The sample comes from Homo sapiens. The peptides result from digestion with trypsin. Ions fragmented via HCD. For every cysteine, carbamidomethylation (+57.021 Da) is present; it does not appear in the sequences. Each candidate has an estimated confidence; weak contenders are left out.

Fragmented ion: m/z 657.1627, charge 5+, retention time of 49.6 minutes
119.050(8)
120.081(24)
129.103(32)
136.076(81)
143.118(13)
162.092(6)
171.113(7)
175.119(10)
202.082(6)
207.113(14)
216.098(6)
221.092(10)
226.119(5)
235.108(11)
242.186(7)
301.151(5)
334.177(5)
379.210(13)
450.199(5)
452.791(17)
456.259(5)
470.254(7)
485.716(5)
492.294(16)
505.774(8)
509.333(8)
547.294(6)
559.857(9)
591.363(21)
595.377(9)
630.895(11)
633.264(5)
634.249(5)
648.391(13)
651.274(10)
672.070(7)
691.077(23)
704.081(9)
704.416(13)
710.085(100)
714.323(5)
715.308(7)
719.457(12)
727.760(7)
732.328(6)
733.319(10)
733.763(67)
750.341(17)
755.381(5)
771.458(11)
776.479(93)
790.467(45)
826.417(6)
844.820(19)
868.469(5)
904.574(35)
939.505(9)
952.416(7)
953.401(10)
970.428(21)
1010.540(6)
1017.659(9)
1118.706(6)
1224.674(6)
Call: FSSQSNVYGLAGGAGGRGELLAATLKGKVLGFR (0.99)
Modifications: none
Elemental formula: C146H237N43O43
Mass error: +2.8 ppm
Cleavages seen: 22 of 32
Protein match: KICSTOR complex protein kaptin (KPTN, Q9Y664)
Species: Homo sapiens
Observed mass: 3280.777 Da
Stretches of unproven order: F1-S2, S3-Q4, S5-N6, G15-L21, G31-F32
Matched peaks: 120.081 F immonium; 136.076 Y immonium; 143.118 int GL-CO; 171.113 int GL; 175.119 y_1; 202.082 int SN; 207.113 a_2; 216.098 int SQ; 221.092 int YG; 235.108 b_2; 242.186 int LK; 301.151 int SNV; 334.177 int YGL; 379.210 y_3; 450.199 b_4; 452.791 y_8++; 456.259 int RGEL; 492.294 y_4; 509.333 y_9++; 559.857 y_10++; 591.363 y_5; 595.377 y_11++; 630.895 y_12++; 633.264 b_6-H2O; 634.249 b_6-NH3; 648.391 y_19+++; 651.274 b_6; 672.070 y_20+++; 691.077 y_21+++; 710.085 y_22+++; 719.457 y_6; 732.328 b_7-H2O; 733.319 b_7-NH3; 733.763 y_23+++; 750.341 b_7; 771.458 y_24+++; 776.479 y_7; 790.467 y_25+++; 844.820 y_26+++; 904.574 y_8; 952.416 b_9-H2O; 953.401 b_9-NH3; 970.428 b_9; 1017.659 y_9; 1118.706 y_10